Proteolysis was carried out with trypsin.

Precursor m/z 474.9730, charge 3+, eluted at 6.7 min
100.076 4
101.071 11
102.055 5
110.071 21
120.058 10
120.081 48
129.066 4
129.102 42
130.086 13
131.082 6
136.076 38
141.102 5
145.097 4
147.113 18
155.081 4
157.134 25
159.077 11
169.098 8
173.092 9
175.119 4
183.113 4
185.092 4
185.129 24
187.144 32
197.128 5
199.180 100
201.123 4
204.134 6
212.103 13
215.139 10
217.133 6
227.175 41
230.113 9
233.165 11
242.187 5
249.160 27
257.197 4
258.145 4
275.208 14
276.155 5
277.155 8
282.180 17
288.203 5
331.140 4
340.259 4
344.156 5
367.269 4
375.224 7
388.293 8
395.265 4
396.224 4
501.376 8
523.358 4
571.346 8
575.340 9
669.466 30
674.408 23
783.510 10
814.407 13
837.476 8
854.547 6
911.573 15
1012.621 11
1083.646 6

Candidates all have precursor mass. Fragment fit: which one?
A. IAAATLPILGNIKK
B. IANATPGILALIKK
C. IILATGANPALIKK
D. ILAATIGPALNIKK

Answer C: IILATGANPALIKK. Totals of matched b and y ions: 4 for A, 5 for B, 12 for C and 5 for D.

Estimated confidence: firm
Matched peaks:
- 199.180: a2
- 129.102: y1-H2O
- 227.175: b2
- 669.466: y6
- 147.113: y1
- 282.180: int. PAL
- 911.573: y9
- 275.208: y2
- 212.103: int. ATG-H2O
- 130.086: y1-NH3
- 1012.621: y10
- 783.510: y7
- 230.113: int. ATG
- 501.376: y4
- 388.293: y3
- 854.547: y8
- 1083.646: y11
- 344.156: int. TGAN
- 396.224: int. NPAL
- 340.259: b3
- 257.197: y2-H2O
- 395.265: int. PALI
- 523.358: int. PALIK